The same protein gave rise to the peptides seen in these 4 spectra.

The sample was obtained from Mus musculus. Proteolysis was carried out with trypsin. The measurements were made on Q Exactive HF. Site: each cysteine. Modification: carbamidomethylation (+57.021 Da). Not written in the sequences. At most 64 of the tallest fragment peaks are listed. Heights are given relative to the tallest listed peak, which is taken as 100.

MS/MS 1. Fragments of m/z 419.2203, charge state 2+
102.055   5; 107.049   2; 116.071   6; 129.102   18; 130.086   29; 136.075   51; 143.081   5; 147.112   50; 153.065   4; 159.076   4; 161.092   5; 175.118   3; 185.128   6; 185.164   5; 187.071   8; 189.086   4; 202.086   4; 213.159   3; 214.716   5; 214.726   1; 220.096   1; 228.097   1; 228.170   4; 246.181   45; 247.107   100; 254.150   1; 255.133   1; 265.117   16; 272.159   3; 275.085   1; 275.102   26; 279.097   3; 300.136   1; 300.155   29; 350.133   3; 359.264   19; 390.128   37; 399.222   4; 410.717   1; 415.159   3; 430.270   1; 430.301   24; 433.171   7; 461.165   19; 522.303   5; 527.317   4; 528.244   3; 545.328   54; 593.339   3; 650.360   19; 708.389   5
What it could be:
- EYDALVK [very strong, 99%]
Ion assignments:
y1: 147.112
y2: 246.181
y3: 359.264
y4: 430.301
y5: 545.328
y6: 708.389
y1-H2O: 129.102
y1-NH3: 130.086
y2-H2O: 228.170
y5-H2O: 527.317
b2-H2O: 275.102
b3-H2O: 390.128
b4-H2O: 461.165
a1: 102.055
a2: 265.117
int DA-CO: 159.076
int AL: 185.128
int LV-CO: 185.164
int DA: 187.071
int LV: 213.159
int YD: 279.097
int DAL: 300.155
int YDA: 350.133
int DALV: 399.222
imm Y: 136.075

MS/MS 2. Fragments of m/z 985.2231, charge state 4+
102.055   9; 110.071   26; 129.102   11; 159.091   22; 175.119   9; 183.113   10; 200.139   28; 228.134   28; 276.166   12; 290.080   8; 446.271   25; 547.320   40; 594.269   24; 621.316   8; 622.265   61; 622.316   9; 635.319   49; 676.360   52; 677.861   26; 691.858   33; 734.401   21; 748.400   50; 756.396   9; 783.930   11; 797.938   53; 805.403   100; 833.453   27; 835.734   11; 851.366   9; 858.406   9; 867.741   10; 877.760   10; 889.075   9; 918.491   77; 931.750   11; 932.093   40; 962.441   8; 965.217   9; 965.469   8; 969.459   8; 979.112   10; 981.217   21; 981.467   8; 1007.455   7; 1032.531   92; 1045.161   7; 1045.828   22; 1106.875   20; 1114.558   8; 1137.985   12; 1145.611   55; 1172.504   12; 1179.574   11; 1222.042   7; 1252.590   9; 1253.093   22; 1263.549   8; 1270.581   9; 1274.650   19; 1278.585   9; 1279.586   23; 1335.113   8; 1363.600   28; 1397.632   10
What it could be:
- [-17.0265]-QMELHPDKPPILLVAGKDDM[+15.9949]EM[+15.9949]CELNLEETGLTR [very strong, 99%]
Ion assignments:
y1: 175.119
y2: 276.166
y4: 446.271
y5: 547.320
y6: 676.360
y7: 805.403
y8: 918.491
y9: 1032.531
y10: 1145.611
y11: 1274.650
y20++: 1172.504
y21++: 1222.042
y22++: 1278.585
y23++: 1335.113
b5: 622.265
b8: 962.441
b11++: 635.319
b12++: 691.858
b13++: 748.400
b14++: 797.938
b15++: 833.453
b20++: 1114.558
b22++: 1252.590
b24+++: 931.750
b25+++: 969.459
b26+++: 1007.455
b27+++: 1045.161
a5: 594.269
int LN-CO: 200.139
int LN: 228.134
int CE: 290.080
imm E: 102.055
imm H: 110.071
b22++ isotope: 1253.093

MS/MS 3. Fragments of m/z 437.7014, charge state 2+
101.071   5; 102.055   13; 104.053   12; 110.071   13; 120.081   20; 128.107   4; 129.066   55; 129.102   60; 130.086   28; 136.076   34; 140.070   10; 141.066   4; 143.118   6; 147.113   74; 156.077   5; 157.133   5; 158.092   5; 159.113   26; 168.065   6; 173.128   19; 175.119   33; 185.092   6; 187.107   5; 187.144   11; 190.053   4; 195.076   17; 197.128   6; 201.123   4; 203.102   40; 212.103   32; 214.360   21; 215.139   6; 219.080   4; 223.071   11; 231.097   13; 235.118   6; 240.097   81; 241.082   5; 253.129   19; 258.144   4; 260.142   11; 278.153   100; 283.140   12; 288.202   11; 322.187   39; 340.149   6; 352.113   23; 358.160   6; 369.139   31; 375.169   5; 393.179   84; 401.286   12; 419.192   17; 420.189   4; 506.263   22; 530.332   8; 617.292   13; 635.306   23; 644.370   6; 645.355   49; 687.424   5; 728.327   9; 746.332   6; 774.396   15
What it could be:
- [-17.0265]-QQEIDMK [very strong, 99%]
Ion assignments:
y1: 147.113
y2: 278.153
y3: 393.179
y4: 506.263
y5: 635.306
b2: 240.097
b3: 369.139
y1-H2O: 129.102
y1-NH3: 130.086
y2-H2O: 260.142
y3-H2O: 375.169
y5-H2O: 617.292
y6-NH3: 746.332
b2-NH3: 223.071
b3-NH3: 352.113
a2: 212.103
int EID-H2O: 340.149
int EID: 358.160
imm Q: 101.071
imm E: 102.055
imm M: 104.053

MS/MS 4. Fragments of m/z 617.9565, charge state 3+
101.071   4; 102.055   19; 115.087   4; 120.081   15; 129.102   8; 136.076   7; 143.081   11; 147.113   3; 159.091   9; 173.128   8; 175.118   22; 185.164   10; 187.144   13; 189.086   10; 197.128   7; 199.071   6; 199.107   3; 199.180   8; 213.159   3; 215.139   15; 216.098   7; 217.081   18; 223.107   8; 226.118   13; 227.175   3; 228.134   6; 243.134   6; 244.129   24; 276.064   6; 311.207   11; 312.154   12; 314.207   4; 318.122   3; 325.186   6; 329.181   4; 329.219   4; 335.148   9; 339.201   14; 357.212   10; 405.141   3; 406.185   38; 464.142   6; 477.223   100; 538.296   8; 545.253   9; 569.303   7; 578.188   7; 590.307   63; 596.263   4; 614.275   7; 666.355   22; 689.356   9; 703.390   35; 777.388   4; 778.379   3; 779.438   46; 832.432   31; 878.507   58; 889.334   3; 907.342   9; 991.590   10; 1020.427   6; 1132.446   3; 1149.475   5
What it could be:
- DTINTSCDIELLAACR [very strong, 99%]
Ion assignments:
y1: 175.118
y2: 335.148
y3: 406.185
y4: 477.223
y5: 590.307
y6: 703.390
y7: 832.432
b2: 217.081
b5: 545.253
b8: 907.342
b9: 1020.427
b10: 1149.475
y2-NH3: 318.122
b2-H2O: 199.071
b3-H2O: 312.154
b6-H2O: 614.275
b8-H2O: 889.334
b10-NH3: 1132.446
a2: 189.086
int TI-CO: 187.144
int TI-H2O: 197.128
int LL-CO: 199.180
int TI: 215.139
int NT: 216.098
int LL: 227.175
int IN: 228.134
int IE: 243.134
int CD: 276.064
int TIN: 329.181
int TSCD: 464.142
imm E: 102.055
Likely interfering peptide: AATIVIQSYLR (2+, m/z 617.86): b2 143.081, b3 244.129, b4 357.212, y4 538.296, y5 666.355, y6 779.438, y7 878.507, y8 991.590

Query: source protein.
Unconventional myosin-VI (Myo6, Q64331).

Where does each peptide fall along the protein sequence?
EYDALVK (898-904), DTINTSCDIELLAACR (1064-1079), QQEIDMK (1136-1142), QMELHPDKPPILLVAGKDDMEMCELNLEETGLTR (1182-1215).

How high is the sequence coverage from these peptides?
64 out of 1262 residues (5%).